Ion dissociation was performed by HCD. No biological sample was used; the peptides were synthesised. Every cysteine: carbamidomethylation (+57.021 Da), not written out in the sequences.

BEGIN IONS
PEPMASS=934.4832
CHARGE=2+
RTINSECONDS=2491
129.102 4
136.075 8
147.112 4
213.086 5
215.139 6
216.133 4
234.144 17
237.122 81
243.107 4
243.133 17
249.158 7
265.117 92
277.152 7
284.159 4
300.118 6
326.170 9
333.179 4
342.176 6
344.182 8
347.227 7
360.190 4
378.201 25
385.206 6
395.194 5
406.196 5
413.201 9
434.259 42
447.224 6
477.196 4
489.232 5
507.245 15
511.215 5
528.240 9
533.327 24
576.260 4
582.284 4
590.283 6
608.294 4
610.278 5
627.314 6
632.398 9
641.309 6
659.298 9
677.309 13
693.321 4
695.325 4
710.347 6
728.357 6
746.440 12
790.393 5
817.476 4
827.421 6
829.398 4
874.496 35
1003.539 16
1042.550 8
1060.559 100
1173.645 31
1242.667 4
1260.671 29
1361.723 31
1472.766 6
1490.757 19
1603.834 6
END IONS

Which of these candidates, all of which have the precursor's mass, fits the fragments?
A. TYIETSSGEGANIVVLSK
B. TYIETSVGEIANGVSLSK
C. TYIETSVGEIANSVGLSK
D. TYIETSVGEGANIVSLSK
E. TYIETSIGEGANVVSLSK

Candidate E.

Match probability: 99%
Peaks accounted for:
* 1060.559 = y11
* 265.117 = b2
* 237.122 = a2
* 434.259 = y4
* 874.496 = y9
* 1361.723 = y14
* 1173.645 = y12
* 1260.671 = y13
* 378.201 = b3
* 533.327 = y5
* 1490.757 = y15
* 234.144 = y2
* 243.133 = internal-IE
* 1003.539 = y10
* 507.245 = b4
* 677.309 = b6-18
* 746.440 = y7
* 326.170 = internal-IET-18
* 632.398 = y6
* 344.182 = internal-IET
* 1042.550 = y11-18
* 136.075 = immonium Y
* 277.152 = internal-YI
* 347.227 = y3
* 249.158 = internal-YI-28
* 590.283 = b5-18
* 1472.766 = y15-18
* 1603.834 = y16
* 215.139 = internal-IE-28
* 342.176 = internal-GANV
* 406.196 = internal-YIE
* 790.393 = b7-18
* 489.232 = b4-18
* 360.190 = b3-18
* 243.107 = internal-GAN
* 216.133 = y2-18
* 129.102 = y1-18
* 1242.667 = y13-18
* 695.325 = b6
* 608.294 = b5
* 817.476 = y8
* 147.112 = y1